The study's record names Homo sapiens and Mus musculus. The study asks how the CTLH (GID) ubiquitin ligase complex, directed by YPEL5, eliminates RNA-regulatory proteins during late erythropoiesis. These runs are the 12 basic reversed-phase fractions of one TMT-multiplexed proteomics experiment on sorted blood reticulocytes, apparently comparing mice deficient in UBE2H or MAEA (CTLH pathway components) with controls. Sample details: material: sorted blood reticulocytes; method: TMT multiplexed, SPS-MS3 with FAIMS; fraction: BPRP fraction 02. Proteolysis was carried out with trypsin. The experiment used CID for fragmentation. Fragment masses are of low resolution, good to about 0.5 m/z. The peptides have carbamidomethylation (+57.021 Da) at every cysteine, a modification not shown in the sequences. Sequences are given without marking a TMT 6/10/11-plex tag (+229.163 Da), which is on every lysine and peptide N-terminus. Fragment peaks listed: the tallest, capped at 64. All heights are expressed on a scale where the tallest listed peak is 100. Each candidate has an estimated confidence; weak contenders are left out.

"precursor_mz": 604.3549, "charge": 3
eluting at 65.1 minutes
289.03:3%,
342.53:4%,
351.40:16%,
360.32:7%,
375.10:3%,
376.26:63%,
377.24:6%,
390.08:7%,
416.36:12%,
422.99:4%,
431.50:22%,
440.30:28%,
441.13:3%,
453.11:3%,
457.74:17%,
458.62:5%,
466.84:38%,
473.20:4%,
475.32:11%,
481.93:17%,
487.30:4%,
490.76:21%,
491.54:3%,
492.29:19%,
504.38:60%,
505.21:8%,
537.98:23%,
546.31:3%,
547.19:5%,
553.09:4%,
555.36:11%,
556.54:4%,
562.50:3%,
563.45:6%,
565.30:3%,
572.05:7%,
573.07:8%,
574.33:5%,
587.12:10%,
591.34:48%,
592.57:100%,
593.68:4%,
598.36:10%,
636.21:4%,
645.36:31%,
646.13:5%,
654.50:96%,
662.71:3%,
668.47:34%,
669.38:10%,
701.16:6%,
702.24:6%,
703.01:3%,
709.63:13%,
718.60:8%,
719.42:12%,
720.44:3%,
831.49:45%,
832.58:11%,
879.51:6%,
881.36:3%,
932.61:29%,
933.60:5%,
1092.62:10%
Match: IVLLYTCQSQK, high, 99%
PTMs: only the fixed ones
Precursor error: +0.0 ppm
Backbone bonds with an ion: 8 of 10
Protein match: Atypical chemokine receptor 1 (Ackr1, A0A0R4J0J4)
Protein positions: 268-278
Order not fixed by the main ion series: I1-L3
Explained peaks: 360.32 (y4^2+), 376.26 (y1), 377.24 (y1 13C), 416.36 (b5^2+), 440.30 (y5^2+), 457.74 (b6-H2O^2+), 466.84 (b6^2+), 481.93 (y6-H2O^2+), 487.30 (y2-NH3), 490.76 (y6^2+), 504.38 (y2), 505.21 (y2 13C), 537.98 (b7-H2O^2+), 555.36 (b3), 556.54 (b3 13C), 574.33 (y3-NH3), 591.34 (y3), 598.36 (parent-H2O^3+), 645.36 (b9-H2O^2+), 654.50 (b9^2+), 668.47 (b4), 669.38 (b4 13C), 709.63 (b10-H2O^2+), 718.60 (b10^2+), 719.42 (y4), 720.44 (y4 13C), 831.49 (b5), 832.58 (b5 13C), 879.51 (y5), 932.61 (b6), 933.60 (b6 13C), 1092.62 (b7)